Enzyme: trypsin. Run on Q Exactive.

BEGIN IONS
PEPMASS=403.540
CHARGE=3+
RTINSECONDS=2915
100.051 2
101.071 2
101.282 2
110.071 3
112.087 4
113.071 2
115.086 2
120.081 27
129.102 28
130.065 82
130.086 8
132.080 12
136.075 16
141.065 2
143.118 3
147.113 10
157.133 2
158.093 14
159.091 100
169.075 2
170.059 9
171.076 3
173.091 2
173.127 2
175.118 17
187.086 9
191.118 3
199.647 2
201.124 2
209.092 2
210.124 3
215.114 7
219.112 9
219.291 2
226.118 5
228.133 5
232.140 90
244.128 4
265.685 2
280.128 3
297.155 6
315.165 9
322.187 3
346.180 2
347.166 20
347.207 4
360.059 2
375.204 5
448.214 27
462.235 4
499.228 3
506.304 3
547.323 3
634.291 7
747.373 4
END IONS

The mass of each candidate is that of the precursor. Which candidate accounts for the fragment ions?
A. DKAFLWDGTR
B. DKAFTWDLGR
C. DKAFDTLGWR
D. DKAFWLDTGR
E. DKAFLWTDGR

The peptide is DKAFLWTDGR (E). Matches among the b and y ions: 7 for A, 6 for B, 5 for C, 7 for D and 9 for E.

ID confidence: 99%
Assignments: 112.087 [imm R-NH3]; 120.081 [imm F]; 158.093 [y1-NH3+]; 159.091 [imm W]; 175.118 [y1+]; 191.118 [int AF-CO]; 215.114 [y2-NH3+]; 219.112 [int AF]; 226.118 [b2-H2O+]; 232.140 [y2+]; 244.128 [b2+]; 297.155 [b3-H2O+]; 315.165 [b3+]; 347.166 [y3+]; 347.207 [int KAF]; 448.214 [y4+]; 462.235 [b4+]; 634.291 [y5+]; 747.373 [y6+]